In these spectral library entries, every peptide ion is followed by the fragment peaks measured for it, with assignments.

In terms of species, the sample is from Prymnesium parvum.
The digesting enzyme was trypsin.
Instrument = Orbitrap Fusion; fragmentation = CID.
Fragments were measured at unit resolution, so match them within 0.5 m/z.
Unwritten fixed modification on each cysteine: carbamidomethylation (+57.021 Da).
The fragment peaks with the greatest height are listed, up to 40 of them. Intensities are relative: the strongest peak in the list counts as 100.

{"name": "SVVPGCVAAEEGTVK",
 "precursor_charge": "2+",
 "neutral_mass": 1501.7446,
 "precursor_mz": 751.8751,
 "peakList": [[331.13, 3], [416.09, 2], [442.38, 3], [445.07, 5], [532.25, 4, "y_10++"], [533.37, 6, "y_5"], [541.51, 3], [566.28, 5], [599.34, 2], [600.22, 2, "b_6"], [609.29, 100, "y_12++"], [614.82, 5], [632.38, 3], [649.19, 4], [649.52, 3], [658.31, 6], [658.81, 22, "y_13++"], [659.19, 3], [678.84, 3], [684.83, 4], [693.89, 5], [701.84, 3], [703.23, 2], [732.43, 6], [733.32, 18, "y_7"], [733.96, 3], [734.39, 2], [742.29, 4], [742.81, 5], [804.37, 3, "y_8"], [831.55, 4], [832.44, 4], [903.49, 7, "y_9"], [1016.58, 4], [1039.43, 3], [1057.57, 3], [1217.60, 34, "y_12"], [1228.79, 4], [1229.50, 4], [1316.65, 2, "y_13"]]}
Confidence: very strong

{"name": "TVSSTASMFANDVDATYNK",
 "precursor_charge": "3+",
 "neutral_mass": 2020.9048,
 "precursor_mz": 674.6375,
 "peakList": [[201.14, 14, "b_2"], [243.33, 15], [261.18, 22, "y_2"], [397.07, 26], [424.28, 24, "y_3"], [460.51, 16], [492.42, 17, "b_10++"], [525.39, 32, "y_4"], [528.98, 17], [547.24, 29], [596.45, 19, "y_5"], [598.40, 19], [608.38, 14], [629.31, 19, "y_11++"], [652.31, 16], [656.32, 64, "b_13++"], [659.94, 16], [662.29, 18], [662.80, 51], [665.39, 33], [666.29, 19], [668.32, 46], [711.37, 100, "y_6"], [747.31, 23, "b_8-H2O"], [765.46, 25, "b_8"], [766.63, 14, "b_8 isotope"], [771.24, 14], [803.83, 20], [810.40, 23, "y_7"], [812.01, 15], [854.48, 27], [889.99, 47], [890.52, 24], [894.55, 28], [902.89, 16], [911.35, 60, "y_17++"], [912.34, 37], [925.44, 19, "y_8"], [944.59, 16], [983.47, 17, "b_10"]]}
Confidence: very strong